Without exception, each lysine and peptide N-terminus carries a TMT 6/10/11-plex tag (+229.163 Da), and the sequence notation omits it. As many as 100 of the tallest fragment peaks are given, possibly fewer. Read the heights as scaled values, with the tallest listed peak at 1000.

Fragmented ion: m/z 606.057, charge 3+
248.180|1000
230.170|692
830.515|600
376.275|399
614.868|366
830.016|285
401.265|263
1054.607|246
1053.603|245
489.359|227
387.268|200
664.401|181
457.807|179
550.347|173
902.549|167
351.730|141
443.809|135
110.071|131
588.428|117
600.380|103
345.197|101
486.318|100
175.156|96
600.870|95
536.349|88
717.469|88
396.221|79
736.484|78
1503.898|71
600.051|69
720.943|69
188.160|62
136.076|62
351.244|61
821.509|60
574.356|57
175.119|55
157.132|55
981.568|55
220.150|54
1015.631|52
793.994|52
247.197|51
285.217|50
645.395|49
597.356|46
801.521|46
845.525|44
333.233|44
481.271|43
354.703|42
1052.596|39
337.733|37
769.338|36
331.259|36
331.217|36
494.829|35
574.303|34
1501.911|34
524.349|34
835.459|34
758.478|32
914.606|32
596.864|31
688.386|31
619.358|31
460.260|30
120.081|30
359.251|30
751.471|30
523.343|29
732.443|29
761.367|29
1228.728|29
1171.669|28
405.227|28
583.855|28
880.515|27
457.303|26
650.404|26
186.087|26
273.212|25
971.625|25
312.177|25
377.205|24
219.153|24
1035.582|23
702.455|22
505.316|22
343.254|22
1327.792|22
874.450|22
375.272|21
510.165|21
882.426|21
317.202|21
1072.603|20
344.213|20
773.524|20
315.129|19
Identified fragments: 376.275 y1 +K; 489.359 y2 +I; 588.428 y3 +V; 717.469 y4 +E; 845.525 y5 +Q; 902.549 y6 +G; 1015.631 y7 +I; 736.484 y9^2 +KV; 345.197 b1 +D; 702.455 b2 +K; 351.730 b2^2; 801.521 b3 +V; 401.265 b3^2; 914.606 b4 +I; 457.807 b4^2; 971.625 b5 +G; 486.318 b5^2; 550.347 b6^2 +Q; 1228.728 b7 +E; 614.868 b7^2; 1327.792 b8 +V; 664.401 b8^2; 720.943 b9^2 +I; 359.251 y1-17; 317.202 a1; 773.524 a3; 600.051 p-18^3; 600.380 p-17^3; 315.129 internal-GQE; 230.170 tag ion
Proposed peptide: DKVIGQEVIK, 99%
Formula: C74[13C]12H149N16[15N]3O22; Observed mass: 1815.149 Da

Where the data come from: Material from Plasmodium falciparum was analysed. Experimental condition: material: schizont-infected erythrocytes; genotype: PfAIP-2xFKBP-GFP with mCherry-FRB-BirA* ligase; extract: streptavidin enrichment of biotinylated proteins; method: TMT labelling, nanoLC-MS/MS Q Exactive Plus, positive DDA; mixed samples: rapalog-treated and untreated. Protease: trypsin.